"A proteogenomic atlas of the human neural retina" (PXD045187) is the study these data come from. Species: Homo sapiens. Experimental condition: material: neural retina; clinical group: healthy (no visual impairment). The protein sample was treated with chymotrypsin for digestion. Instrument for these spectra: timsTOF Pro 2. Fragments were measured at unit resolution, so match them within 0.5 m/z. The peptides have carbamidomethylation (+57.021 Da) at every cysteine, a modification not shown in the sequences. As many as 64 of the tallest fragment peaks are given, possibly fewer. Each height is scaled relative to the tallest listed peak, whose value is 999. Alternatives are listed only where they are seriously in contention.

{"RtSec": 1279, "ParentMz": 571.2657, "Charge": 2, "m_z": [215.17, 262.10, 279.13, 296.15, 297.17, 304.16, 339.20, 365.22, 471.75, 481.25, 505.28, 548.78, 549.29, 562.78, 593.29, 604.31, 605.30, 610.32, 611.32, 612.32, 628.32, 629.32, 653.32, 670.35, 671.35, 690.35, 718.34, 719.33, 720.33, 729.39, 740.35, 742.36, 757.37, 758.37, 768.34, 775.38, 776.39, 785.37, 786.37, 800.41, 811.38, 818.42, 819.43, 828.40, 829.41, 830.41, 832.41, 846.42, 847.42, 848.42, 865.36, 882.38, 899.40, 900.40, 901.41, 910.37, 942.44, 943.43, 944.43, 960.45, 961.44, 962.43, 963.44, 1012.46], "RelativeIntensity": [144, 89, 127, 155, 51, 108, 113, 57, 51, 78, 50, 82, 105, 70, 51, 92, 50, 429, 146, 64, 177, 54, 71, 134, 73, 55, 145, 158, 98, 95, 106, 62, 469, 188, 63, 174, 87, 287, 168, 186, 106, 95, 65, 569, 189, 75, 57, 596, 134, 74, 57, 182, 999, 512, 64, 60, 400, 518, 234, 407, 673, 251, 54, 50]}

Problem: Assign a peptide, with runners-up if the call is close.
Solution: ELNDRFANY, 99%

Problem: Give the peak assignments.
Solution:
215.17: a_2
279.13: y_2-NH3
296.15: y_2
339.20: b_3-H2O
610.32: b_5-H2O
628.32: b_5
629.32: b_5 isotope
653.32: y_5-NH3
670.35: y_5
671.35: y_5 isotope
757.37: b_6-H2O
768.34: y_6-NH3
775.38: b_6
776.39: b_6 isotope
785.37: y_6
786.37: y_6 isotope
818.42: a_7
828.40: b_7-H2O
846.42: b_7
847.42: b_7 isotope
882.38: y_7-NH3
899.40: y_7
900.40: y_7 isotope
942.44: b_8-H2O
943.43: b_8-NH3
944.43: b_8-NH3 isotope
960.45: b_8
1012.46: y_8

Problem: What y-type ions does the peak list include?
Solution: y2, y5, y6, y7 and y8.